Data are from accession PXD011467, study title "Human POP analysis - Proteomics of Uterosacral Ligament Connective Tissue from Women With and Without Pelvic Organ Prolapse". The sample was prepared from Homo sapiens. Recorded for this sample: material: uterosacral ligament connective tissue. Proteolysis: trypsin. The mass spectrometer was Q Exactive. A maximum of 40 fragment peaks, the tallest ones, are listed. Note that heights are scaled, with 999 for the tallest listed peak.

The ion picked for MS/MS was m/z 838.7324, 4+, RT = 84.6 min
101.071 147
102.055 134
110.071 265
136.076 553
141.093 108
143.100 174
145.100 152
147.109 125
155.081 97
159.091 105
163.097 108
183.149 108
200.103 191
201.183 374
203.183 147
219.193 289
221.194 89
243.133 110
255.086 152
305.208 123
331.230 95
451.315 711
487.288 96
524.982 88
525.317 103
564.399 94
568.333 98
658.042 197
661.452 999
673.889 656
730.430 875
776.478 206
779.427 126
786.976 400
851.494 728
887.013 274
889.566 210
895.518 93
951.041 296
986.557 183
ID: [iTRAQ8plex]-GIIRPGTAFELLEAQAATGYVIDPIK[iTRAQ8plex] [very likely]
Share of listed intensity explained: 69%
Bond coverage: 12 of 25
Protein: Plectin (PLEC, Q15149)
Residues: 4093-4118
Species: Homo sapiens
Precursor neutral mass: 3350.900 Da
Peak annotations: y_1 = 451.315 | y_2 = 564.399 | y_3 = 661.452 | y_3++ = 331.230 | y_4 = 776.478 | y_5 = 889.566 | b_10++ = 673.889 | b_11++ = 730.430 | b_12++ = 786.976 | b_13++ = 851.494 | b_14++ = 887.013 | b_15++ = 951.041 | b_16++ = 986.557 | internal PG = 155.081 | internal AQ = 200.103 | internal EL = 243.133 | Imm-Q = 101.071 | Imm-E = 102.055 | Imm-Y = 136.076